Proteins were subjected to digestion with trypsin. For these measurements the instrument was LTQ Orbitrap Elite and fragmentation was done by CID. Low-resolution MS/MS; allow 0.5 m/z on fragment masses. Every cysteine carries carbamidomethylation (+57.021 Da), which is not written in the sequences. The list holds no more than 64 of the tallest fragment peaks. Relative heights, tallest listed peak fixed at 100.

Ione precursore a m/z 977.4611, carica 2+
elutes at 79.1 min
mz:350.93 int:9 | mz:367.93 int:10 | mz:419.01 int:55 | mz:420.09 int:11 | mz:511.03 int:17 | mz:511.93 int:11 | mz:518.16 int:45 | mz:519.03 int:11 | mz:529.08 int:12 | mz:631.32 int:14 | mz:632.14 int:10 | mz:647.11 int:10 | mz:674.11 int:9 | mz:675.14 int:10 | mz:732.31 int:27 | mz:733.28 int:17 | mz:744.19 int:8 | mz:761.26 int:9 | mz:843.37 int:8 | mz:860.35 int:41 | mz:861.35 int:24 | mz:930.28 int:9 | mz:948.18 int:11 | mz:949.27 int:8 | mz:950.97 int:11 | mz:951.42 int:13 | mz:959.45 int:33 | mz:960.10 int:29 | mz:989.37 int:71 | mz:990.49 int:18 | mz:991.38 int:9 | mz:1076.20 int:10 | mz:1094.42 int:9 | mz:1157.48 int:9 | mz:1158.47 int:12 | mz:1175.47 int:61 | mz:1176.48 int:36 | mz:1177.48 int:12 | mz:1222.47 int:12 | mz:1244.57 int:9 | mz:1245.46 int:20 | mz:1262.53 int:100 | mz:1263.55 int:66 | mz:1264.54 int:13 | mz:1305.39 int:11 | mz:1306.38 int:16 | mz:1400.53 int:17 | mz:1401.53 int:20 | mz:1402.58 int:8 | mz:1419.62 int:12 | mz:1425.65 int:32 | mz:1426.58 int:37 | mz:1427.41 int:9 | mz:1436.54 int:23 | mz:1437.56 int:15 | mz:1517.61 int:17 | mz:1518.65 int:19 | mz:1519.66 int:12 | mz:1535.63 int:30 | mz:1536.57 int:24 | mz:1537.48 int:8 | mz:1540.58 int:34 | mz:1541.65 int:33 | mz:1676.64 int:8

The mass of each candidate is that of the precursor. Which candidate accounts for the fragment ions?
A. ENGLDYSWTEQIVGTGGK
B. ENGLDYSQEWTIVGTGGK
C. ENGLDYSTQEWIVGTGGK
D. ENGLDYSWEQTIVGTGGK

D = ENGLDYSWEQTIVGTGGK.

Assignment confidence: firm
Ions assigned:
419.01 → y5+
420.09 → y5+ isotope
511.03 → b5-H2O+
518.16 → y6+
519.03 → y6+ isotope
529.08 → b5+
631.32 → y7+
674.11 → b6-H2O+
675.14 → b6-NH3+
732.31 → y8+
761.26 → b7-H2O+
843.37 → y9-NH3+
860.35 → y9+
861.35 → y9+ isotope
948.18 → b8-NH3+
949.27 → b8-NH3+ isotope
989.37 → y10+
990.49 → y10+ isotope
1094.42 → b9+
1157.48 → y11-H2O+
1158.47 → y11-NH3+
1175.47 → y11+
1176.48 → y11+ isotope
1222.47 → b10+
1245.46 → y12-NH3+
1262.53 → y12+
1263.55 → y12+ isotope
1305.39 → b11-H2O+
1306.38 → b11-NH3+
1425.65 → y13+
1436.54 → b12+
1437.56 → b12+ isotope
1517.61 → b13-H2O+
1518.65 → b13-NH3+
1519.66 → b13-NH3+ isotope
1535.63 → b13+
1536.57 → b13+ isotope
1540.58 → y14+
1541.65 → y14+ isotope
1676.64 → b15-NH3+